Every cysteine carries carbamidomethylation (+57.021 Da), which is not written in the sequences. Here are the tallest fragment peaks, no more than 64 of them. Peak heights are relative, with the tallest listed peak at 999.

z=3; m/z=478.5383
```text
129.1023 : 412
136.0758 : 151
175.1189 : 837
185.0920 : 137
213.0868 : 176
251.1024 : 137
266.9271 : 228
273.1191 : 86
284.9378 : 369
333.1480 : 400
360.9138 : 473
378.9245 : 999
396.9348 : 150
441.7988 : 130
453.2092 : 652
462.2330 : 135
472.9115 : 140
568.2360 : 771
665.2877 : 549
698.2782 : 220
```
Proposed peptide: KYSM(ox)GDAPDYDR (prob. 90%)
Molecular formula: C60H88N16O23S; Theoretical neutral mass: 1432.5929 Da; Mass error: +0.1 ppm; Intensity explained: 59%; Bonds covered: 5 of 11
Assignments: 175.1189 y1, 568.2360 y4, 453.2092 y3, 665.2877 y5, 333.1480 y5^2, 698.2782 b6, 213.0868 PD internal, 136.0758 immonium Y, 185.0920 PD-CO internal, 251.1024 YS internal, 462.2330 b4-CH4SO, 273.1191 y2-NH3

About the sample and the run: Derived from Rattus norvegicus. The sample: method: nanoLC-MS/MS, data-dependent acquisition, label-free. The proteins underwent trypsin digestion.